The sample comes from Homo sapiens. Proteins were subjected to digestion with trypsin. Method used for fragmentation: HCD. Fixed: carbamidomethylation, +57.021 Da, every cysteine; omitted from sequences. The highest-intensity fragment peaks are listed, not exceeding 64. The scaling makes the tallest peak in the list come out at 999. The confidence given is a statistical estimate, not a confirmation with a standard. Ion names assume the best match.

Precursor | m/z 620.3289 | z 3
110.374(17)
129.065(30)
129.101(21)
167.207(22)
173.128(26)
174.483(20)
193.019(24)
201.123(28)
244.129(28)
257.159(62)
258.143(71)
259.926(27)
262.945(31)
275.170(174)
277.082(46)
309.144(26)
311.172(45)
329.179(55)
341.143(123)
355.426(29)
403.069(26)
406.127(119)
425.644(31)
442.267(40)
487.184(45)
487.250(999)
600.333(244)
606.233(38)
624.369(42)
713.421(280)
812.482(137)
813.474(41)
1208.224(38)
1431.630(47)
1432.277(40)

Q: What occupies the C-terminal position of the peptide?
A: Lysine, written K.

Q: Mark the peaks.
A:
  275.17 y2+
  487.25 y4+
  244.13 y4++
  600.33 y5+
  713.42 y6+
  812.48 y7+
  201.12 b2+
  329.18 b3+
  442.27 b4+
  129.10 y1-H2O+
  257.16 y2-H2O+
  258.14 y2-NH3+
  311.17 b3-H2O+
  624.37 b6-H2O+
  173.13 a2+
  277.08 M[Oxidation]E internal
  341.14 PDQ internal
  406.13 M[Oxidation]EE internal

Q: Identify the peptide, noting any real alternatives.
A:
* LSQLSIM[Oxidation]EEVLIPDQK (0.99)

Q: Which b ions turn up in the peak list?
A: b2, b3 and b4.